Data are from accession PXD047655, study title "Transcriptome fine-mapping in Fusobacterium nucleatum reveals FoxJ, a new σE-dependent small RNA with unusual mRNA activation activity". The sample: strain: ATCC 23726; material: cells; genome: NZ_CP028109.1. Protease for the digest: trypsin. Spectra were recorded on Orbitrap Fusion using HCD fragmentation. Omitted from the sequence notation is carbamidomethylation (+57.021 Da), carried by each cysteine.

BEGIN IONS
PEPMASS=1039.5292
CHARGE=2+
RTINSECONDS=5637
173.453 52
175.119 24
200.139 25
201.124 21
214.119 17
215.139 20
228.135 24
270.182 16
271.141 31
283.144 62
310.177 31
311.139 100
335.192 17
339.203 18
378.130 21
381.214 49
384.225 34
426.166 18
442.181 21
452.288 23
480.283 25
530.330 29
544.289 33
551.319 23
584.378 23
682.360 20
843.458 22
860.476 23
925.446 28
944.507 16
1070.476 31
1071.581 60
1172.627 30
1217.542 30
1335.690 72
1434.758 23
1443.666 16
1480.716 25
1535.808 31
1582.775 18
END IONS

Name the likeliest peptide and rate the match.
LGVNLTGQEQINEMAVAYK, probability 0.99

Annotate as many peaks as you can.
- y2, 310.177
- y3, 381.214
- y4, 480.283
- y5, 551.319
- y6, 682.360
- y8, 925.446
- y13, 1480.716
- b3, 270.182
- b4, 384.225
- internal-GVN, 271.141
Probable co-eluting peptide: FYMVTVYTPNSKDELLR [z=2] - y1 175.119, b2 311.139, b3 442.181, y4 530.330, y9 1071.581, y10 1172.627, y11 1335.690, y12 1434.758, y13 1535.808